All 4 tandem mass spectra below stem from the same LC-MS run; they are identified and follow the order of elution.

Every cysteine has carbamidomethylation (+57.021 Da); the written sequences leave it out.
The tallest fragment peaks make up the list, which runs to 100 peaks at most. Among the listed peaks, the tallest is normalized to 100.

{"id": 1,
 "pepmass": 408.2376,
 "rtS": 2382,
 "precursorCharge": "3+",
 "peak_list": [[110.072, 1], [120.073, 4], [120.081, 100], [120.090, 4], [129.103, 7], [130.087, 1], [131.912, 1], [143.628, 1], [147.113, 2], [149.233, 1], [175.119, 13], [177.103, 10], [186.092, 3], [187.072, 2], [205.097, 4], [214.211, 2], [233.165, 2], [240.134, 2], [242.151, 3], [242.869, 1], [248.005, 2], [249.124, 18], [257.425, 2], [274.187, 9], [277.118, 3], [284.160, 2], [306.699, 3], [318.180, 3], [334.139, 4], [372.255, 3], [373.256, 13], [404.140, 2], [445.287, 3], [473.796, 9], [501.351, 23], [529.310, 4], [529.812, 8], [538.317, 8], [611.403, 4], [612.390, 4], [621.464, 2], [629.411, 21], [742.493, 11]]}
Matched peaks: 120.081 -> immonium F, 175.119 -> y1, 177.103 -> int. GF-CO, 187.072 -> int. EG, 205.097 -> int. GF, 242.151 -> int. IQ, 249.124 -> a2, 274.187 -> y2, 277.118 -> b2, 318.180 -> int. GFI, 334.139 -> b3, 373.256 -> y3, 445.287 -> y7^2+, 473.796 -> y8^2+, 501.351 -> y4, 529.310 -> y9-H2O^2+, 538.317 -> y9^2+, 629.411 -> y5, 742.493 -> y6
Leading candidate: FEGFIQKVVR, probability 99%
Molecular formula: C58H91N15O14
Theoretical neutral mass: 1221.6870 Da
Bond coverage: 9 of 9
Stretches of unproven order: none

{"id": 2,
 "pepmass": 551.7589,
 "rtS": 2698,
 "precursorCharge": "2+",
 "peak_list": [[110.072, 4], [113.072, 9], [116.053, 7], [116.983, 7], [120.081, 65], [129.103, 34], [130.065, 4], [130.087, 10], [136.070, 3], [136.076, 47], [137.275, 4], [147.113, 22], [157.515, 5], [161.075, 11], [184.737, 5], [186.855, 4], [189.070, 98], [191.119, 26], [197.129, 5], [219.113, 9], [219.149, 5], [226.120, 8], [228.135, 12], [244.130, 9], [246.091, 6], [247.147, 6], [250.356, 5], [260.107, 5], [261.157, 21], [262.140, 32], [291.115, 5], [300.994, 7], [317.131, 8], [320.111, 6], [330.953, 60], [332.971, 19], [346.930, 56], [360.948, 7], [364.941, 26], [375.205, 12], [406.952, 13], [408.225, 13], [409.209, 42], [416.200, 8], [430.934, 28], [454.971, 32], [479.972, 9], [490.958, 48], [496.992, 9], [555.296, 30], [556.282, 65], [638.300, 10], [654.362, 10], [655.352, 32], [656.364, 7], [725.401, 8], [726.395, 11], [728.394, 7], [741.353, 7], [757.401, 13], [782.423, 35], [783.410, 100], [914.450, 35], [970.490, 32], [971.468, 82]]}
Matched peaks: 120.081 -> immonium F, 129.103 -> y1-H2O, 130.087 -> y1-NH3, 147.113 -> y1, 161.075 -> a2, 189.070 -> b2, 219.149 -> int. VF-CO, 228.135 -> int. GAV, 244.130 -> y2-H2O, 246.091 -> int. GMG, 247.147 -> int. VF, 260.107 -> int. MGA, 262.140 -> y2, 317.131 -> int. GMGA, 320.111 -> b3, 375.205 -> int. GAVF, 409.209 -> y3, 556.282 -> y4, 655.352 -> y5, 783.410 -> y7, 914.450 -> y8, 971.468 -> y9
Leading candidate: MGMGAVFFN(deam)K, probability 99%
Molecular formula: C50H75N11O13S2
Theoretical neutral mass: 1101.4987 Da
Bond coverage: 8 of 9
Stretches of unproven order: G4-A5

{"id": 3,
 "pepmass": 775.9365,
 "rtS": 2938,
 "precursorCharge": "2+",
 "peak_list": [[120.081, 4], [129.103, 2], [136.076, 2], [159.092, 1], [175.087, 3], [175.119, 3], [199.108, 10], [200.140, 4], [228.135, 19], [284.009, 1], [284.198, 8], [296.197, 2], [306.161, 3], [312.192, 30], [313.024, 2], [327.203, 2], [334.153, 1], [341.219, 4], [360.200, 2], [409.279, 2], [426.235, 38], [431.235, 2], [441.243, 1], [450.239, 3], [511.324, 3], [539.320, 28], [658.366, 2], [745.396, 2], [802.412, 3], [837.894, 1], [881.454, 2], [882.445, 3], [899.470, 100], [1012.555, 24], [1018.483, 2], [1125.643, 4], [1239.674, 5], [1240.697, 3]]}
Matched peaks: 175.119 -> y1, 199.108 -> b2, 200.140 -> int. IN-CO, 228.135 -> int. IN, 284.198 -> a3, 312.192 -> b3, 327.203 -> int. VIN, 341.219 -> int. INI, 360.200 -> y3, 426.235 -> b4, 431.235 -> y4, 450.239 -> y10^2+, 511.324 -> a5, 539.320 -> b5, 658.366 -> y7, 745.396 -> y8, 802.412 -> y9, 881.454 -> y10-H2O, 882.445 -> y10-NH3, 899.470 -> y10, 1012.555 -> y11, 1125.643 -> y12, 1239.674 -> y13
Leading candidate: (ac)-GVINIIPGSGGIAGQR, probability 99%
Molecular formula: C67H115N21O21
Theoretical neutral mass: 1549.8576 Da
Bond coverage: 11 of 15
Stretches of unproven order: G1-V2, G10-I12, G14-Q15

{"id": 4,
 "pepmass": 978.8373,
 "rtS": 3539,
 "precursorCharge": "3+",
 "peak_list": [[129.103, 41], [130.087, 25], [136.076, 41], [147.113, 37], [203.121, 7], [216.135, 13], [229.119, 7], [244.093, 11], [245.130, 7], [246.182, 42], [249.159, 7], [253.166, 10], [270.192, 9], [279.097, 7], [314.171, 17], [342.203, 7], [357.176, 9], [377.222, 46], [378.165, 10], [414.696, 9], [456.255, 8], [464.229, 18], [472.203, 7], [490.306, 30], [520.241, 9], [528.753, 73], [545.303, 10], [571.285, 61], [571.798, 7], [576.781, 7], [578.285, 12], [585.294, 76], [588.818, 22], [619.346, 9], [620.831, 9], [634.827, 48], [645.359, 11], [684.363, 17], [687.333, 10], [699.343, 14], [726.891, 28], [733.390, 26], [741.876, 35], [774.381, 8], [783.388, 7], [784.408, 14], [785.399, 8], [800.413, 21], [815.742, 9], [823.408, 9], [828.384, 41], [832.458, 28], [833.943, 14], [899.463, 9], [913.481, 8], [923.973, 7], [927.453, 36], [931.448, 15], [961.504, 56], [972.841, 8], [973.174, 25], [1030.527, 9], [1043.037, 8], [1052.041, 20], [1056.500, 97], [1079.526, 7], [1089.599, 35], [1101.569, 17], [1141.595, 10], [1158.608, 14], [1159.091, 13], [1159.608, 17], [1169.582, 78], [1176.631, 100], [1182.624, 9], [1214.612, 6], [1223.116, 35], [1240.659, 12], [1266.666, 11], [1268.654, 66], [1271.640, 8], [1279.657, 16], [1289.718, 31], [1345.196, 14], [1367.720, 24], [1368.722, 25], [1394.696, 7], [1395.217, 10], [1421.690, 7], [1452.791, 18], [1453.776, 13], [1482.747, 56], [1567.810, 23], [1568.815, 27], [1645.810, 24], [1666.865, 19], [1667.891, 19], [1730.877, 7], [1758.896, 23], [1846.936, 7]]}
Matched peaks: 129.103 -> y1-H2O, 130.087 -> y1-NH3, 136.076 -> immonium Y, 147.113 -> y1, 216.135 -> int. SK, 229.119 -> int. EV, 244.093 -> int. DQ, 246.182 -> y2, 253.166 -> b2-NH3, 270.192 -> b2, 279.097 -> int. DY, 314.171 -> int. VVD, 342.203 -> int. VEL, 357.176 -> int. QEV, 377.222 -> y3, 378.165 -> int. VDY, 414.696 -> b7^2+, 456.255 -> b4, 464.229 -> b8^2+, 472.203 -> int. DQEV, 490.306 -> y4, 520.241 -> b9-NH3^2+, 528.753 -> b9^2+, 545.303 -> y9^2+, 571.285 -> b5, 576.781 -> b10-NH3^2+, 585.294 -> b10^2+, 588.818 -> y10^2+, 619.346 -> y5, 634.827 -> b11^2+, 645.359 -> y11^2+, 684.363 -> b12^2+, 699.343 -> b6, 726.891 -> y12^2+, 733.390 -> y6, 741.876 -> b13^2+, 784.408 -> y13^2+, 823.408 -> b14^2+, 828.384 -> b7, 832.458 -> y7, 833.943 -> y14^2+, 899.463 -> a8, 927.453 -> b8, 961.504 -> y8, 972.841 -> precursor-H2O^3+, 973.174 -> precursor-NH3^3+, 1043.037 -> b18-H2O^2+, 1052.041 -> b18^2+, 1056.500 -> b9, 1089.599 -> y9, 1101.569 -> b19^2+, 1159.608 -> y10-NH3, 1169.582 -> b10, 1176.631 -> y10, 1182.624 -> y20^2+, 1214.612 -> b21-NH3^2+, 1223.116 -> b21^2+, 1240.659 -> a11, 1268.654 -> b11, 1279.657 -> b22^2+, 1289.718 -> y11, 1367.720 -> b12, 1368.722 -> b12 isotope, 1394.696 -> b24^2+, 1452.791 -> y12, 1482.747 -> b13, 1567.810 -> y13, 1568.815 -> y13 isotope, 1645.810 -> b14, 1666.865 -> y14, 1758.896 -> b15
Leading candidate: LRGEDQEVELVVDYISKEVNEIMVK, probability 90%
Molecular formula: C128H212N32O44S
Theoretical neutral mass: 2933.5056 Da
Bond coverage: 22 of 24
Stretches of unproven order: L1-R2, G3-E4

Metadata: organism=Homo sapiens. Proteins were cut into peptides with trypsin. Ions fragmented via HCD.